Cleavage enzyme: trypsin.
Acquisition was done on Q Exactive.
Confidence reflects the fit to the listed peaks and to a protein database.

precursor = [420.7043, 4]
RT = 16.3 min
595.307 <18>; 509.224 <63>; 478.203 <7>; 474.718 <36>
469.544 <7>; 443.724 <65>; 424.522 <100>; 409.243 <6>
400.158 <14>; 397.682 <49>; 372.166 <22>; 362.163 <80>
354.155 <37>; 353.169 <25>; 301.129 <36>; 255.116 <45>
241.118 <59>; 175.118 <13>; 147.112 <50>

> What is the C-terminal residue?
Lysine (K)

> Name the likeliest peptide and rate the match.
HYAHVDAPGHADYVK
Confidence: 0.99

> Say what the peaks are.
b12(3+): 424.52
b6(2+): 362.16
y8(2+): 443.72
b4: 509.22
y1: 147.11
b7(2+): 397.68
b4(2+): 255.12
b3-18: 354.16
b2: 301.13
b9(2+): 474.72
b3: 372.17
y5: 595.31
int. PGHAD: 478.20
y3: 409.24

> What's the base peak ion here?
The identity of the m/z 424.522 peak is b12(3+): the first 12 residues (HYAHVDAPGHAD), charge 3+.

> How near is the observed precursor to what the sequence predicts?
The mass error is +1.7 ppm, as the calculated m/z is 420.7036.

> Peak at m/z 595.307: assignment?
It is y5 at m/z 595.307: the last 5 residues (ADYVK), charge 1+.

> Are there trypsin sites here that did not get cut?
It has none.